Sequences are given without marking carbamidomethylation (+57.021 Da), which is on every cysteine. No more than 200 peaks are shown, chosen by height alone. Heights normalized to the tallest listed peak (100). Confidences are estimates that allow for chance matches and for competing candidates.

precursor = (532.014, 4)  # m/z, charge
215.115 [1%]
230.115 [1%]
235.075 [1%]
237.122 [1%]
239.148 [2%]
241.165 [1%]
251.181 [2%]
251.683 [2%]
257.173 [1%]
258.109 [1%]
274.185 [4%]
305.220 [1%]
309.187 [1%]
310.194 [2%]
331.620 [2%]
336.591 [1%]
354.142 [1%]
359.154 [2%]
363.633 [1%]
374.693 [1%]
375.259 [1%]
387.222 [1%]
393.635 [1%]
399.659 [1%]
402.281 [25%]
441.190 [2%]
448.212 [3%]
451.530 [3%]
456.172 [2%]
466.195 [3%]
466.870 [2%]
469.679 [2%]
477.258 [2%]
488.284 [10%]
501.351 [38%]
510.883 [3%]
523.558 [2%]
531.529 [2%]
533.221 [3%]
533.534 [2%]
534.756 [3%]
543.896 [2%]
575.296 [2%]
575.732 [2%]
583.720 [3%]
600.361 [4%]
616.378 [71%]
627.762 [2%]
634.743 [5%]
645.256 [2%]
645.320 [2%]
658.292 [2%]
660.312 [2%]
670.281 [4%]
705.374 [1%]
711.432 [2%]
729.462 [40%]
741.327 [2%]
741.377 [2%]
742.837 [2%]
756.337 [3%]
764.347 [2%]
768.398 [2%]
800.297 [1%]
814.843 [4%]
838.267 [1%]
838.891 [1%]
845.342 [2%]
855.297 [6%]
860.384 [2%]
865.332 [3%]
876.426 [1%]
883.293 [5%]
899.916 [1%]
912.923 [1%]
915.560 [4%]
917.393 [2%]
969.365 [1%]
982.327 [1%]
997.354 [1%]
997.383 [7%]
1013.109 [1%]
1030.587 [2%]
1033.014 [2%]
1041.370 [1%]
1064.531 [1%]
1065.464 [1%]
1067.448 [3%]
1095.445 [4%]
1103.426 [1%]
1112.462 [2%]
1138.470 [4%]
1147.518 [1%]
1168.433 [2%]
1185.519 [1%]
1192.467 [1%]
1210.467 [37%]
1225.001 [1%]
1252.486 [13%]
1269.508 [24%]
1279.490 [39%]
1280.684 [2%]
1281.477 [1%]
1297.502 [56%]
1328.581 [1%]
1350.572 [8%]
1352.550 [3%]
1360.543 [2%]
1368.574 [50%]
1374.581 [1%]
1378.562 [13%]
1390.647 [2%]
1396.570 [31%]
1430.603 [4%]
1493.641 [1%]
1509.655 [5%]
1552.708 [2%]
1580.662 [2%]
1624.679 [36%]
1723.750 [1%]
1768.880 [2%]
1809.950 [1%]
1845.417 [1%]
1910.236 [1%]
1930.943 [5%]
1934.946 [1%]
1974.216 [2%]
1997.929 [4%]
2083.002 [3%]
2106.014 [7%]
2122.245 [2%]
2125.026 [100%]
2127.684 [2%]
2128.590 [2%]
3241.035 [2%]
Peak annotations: 402.281 y3 +VRK | 501.351 y4 +V | 251.181 y4++ | 616.378 y5 +D | 729.462 y6 +L | 915.560 y8 +SV | 1030.587 y9 +D | 705.374 y12++ +E[Cation:K]LV | 1930.943 y17 | 645.256 b6 | 883.293 b8 +AE[Cation:K] | 1095.445 b10 +LV | 1210.467 b11 +D | 1297.502 b12 +S | 1396.570 b13 +V | 1509.655 b14 +L | 1624.679 b15 +D | 1723.750 b16 +V | 660.312 b18+++ +VR | 441.190 b4-H2O | 1192.467 b11-H2O | 1279.490 b12-H2O | 1378.562 b13-H2O | 855.297 a8 | 1067.448 a10 | 1269.508 a12 | 1368.574 a13 | 2125.026 parent | 258.109 internal EGA | 359.154 internal TEGA
ID: GHYTEGAELVDSVLDVVRK plus a potassium ion in place of a proton (+37.956 Da), site not determined (fairly high)

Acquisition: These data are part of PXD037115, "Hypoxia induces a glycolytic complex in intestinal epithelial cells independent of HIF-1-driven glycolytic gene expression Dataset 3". The biological source of the sample is Homo sapiens. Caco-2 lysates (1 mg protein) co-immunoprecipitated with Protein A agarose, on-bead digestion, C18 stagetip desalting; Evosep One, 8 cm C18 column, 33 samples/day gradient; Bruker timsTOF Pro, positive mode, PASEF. Conditions of this sample: strain: Caco-2; material: cells. Digestion was done with trypsin. Fragment m/z values are singly charged equivalents where a charge could be assigned, and as recorded otherwise.